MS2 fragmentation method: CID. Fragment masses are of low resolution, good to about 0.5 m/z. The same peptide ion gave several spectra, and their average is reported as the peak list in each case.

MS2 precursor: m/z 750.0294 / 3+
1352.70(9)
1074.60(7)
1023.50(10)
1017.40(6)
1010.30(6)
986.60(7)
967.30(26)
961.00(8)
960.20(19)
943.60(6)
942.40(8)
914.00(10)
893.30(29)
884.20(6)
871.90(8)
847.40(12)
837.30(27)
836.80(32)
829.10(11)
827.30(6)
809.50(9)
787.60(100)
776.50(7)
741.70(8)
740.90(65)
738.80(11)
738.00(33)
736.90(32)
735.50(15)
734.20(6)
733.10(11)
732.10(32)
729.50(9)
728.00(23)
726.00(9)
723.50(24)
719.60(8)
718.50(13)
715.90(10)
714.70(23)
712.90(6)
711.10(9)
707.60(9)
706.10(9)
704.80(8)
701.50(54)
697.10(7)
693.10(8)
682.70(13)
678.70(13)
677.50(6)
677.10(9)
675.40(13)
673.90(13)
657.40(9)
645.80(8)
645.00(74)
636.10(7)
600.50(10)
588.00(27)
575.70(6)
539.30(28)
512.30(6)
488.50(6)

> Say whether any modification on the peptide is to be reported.
Yes, it carries oxidation on M4 and carbamidomethylation on C18.

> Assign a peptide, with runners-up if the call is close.
DSLM[Oxidation]LVTALNPHIGYDNC[Carbamidomethyl]AK (very strong)

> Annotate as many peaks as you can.
y14^2 at 787.60; y11^2 at 645.00; y12^2 at 701.50; y13^2 at 736.90; y15^2 at 836.80; y16^2 at 893.30; y9^2 at 539.30; y10^2 at 588.00; y17^2 at 967.30; y13-H2O^2 at 728.00; b6 at 675.40; b8 at 847.40; y18^2 at 1023.50; b6-H2O at 657.40; b9-H2O at 942.40; b10 at 1074.60; b7 at 776.50; y7 at 827.30